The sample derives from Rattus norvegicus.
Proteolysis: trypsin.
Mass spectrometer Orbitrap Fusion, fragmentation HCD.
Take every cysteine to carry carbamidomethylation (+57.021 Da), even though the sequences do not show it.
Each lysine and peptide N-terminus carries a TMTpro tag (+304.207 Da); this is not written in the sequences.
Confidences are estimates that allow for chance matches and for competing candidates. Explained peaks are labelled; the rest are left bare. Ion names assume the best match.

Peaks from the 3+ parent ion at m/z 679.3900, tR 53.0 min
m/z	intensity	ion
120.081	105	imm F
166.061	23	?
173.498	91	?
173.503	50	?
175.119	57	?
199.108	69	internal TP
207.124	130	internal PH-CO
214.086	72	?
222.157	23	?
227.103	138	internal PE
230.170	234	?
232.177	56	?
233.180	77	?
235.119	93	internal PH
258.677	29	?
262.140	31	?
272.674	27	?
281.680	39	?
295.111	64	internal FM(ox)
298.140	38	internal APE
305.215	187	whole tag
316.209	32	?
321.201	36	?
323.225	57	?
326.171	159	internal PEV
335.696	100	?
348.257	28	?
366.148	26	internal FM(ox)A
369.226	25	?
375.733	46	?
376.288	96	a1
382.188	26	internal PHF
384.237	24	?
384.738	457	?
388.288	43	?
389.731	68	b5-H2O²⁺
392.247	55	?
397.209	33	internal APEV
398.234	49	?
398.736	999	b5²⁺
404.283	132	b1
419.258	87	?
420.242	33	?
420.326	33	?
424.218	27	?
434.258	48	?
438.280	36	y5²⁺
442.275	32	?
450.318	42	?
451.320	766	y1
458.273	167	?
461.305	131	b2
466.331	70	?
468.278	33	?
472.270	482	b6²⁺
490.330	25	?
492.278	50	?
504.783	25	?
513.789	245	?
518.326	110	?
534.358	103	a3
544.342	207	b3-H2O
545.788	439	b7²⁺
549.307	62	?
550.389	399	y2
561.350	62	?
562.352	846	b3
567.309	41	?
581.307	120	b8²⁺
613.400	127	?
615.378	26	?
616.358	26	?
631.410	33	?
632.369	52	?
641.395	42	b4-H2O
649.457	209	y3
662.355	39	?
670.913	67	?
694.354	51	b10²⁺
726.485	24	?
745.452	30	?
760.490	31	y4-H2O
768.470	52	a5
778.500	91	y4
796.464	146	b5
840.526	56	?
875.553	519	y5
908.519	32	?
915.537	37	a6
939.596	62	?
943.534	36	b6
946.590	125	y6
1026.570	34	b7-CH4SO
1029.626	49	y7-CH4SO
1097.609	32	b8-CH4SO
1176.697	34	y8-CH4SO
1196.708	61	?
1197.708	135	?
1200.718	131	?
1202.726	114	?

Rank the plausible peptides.
VGTPHFM(ox)APEVVK (99%)

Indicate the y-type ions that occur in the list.
y1, y2, y3, y4, y5 and y6.